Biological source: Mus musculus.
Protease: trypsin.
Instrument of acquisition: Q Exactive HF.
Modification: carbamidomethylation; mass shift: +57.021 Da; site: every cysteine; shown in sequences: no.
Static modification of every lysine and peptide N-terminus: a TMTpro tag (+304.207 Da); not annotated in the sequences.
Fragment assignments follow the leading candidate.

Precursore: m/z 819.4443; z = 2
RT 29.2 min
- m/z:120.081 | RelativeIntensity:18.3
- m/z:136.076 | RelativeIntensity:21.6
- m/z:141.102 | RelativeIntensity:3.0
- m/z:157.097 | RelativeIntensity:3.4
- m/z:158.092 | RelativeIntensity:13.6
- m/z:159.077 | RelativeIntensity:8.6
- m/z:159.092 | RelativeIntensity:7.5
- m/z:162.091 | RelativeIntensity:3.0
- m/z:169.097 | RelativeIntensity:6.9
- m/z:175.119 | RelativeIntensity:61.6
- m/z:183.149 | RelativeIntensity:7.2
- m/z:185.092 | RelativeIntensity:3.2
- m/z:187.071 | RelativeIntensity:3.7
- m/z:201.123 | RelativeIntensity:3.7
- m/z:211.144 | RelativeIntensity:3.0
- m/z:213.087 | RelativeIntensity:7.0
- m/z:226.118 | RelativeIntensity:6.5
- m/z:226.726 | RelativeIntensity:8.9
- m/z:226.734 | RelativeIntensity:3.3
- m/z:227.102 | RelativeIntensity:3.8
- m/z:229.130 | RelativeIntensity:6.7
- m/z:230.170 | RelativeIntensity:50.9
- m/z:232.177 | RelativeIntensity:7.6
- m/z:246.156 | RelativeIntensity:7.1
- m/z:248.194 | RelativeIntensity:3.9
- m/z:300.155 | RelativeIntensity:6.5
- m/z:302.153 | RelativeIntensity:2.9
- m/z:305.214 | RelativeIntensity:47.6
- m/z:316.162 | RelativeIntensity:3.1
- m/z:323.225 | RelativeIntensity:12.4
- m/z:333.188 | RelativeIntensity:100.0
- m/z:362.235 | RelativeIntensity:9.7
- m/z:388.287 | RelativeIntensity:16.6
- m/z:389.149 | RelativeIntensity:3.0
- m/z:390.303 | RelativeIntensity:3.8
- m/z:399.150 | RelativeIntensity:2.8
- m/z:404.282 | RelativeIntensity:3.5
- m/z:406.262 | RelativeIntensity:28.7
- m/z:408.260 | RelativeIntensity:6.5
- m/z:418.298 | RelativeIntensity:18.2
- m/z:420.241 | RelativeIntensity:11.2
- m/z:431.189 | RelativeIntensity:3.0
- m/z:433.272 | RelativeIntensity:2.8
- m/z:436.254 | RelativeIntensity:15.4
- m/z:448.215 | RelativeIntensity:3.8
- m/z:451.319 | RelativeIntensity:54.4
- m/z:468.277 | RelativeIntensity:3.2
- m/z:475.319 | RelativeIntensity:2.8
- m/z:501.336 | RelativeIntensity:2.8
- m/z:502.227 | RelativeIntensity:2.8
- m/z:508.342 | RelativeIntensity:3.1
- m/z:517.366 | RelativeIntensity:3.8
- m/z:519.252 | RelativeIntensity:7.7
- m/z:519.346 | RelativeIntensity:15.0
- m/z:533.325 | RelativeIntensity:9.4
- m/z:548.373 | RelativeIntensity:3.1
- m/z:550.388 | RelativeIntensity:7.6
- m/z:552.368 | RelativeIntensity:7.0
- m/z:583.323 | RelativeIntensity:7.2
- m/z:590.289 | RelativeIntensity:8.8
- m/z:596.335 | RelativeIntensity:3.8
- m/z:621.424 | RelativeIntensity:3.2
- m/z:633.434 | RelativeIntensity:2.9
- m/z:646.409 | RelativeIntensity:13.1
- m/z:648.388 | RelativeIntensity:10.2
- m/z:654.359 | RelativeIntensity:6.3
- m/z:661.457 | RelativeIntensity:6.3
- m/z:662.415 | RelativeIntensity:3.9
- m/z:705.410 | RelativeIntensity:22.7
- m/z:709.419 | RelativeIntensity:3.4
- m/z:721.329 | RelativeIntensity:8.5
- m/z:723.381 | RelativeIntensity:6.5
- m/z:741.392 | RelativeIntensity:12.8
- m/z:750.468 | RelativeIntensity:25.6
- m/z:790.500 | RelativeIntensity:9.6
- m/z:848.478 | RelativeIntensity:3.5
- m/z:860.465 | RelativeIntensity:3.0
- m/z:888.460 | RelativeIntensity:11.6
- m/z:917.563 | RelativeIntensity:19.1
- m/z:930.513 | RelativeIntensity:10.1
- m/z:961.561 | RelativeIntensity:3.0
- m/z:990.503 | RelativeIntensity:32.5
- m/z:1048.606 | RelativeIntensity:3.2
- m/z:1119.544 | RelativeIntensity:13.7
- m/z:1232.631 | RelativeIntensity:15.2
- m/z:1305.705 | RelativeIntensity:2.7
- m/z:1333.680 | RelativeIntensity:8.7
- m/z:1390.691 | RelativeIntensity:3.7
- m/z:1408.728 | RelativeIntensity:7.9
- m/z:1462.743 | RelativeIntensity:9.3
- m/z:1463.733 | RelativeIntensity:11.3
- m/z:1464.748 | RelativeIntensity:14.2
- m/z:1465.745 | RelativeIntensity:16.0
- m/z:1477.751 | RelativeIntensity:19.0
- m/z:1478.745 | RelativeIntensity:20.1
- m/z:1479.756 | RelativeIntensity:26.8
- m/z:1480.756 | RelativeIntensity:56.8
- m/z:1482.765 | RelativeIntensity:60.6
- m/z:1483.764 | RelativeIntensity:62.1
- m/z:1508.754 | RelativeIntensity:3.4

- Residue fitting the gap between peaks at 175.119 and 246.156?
  Spacing 71.037 -> alanine (A), residue mass 71.037.

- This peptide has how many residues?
  Residue count: 13.

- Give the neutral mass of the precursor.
  1636.874 Da, the result of (m/z minus 1.00728) times 2.

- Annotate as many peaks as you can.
  y1-NH3 (158.092), y1 (175.119), y2-NH3 (229.130), y2 (246.156), internal-IEG (300.155), internal-VMA (302.153), intact tag (305.214), y3-NH3 (316.162), y3 (333.188), internal-MAAD (389.149), b1 (406.262), y4-NH3 (431.189), y4 (448.215), b2-H2O (501.336), y5-NH3 (502.227), y5 (519.252), b2 (519.346), y6 (590.289), b3 (648.388), b4 (705.410), y7 (721.329), b6 (917.563), y10 (990.503), b7 (1048.606), y11 (1119.544), y12 (1232.631), b10 (1305.705)

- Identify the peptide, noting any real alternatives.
  TIEGIVMAADSAR, probability 0.99

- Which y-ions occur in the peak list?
  y1, y2, y3, y4, y5, y6, y7, y10, y11 and y12.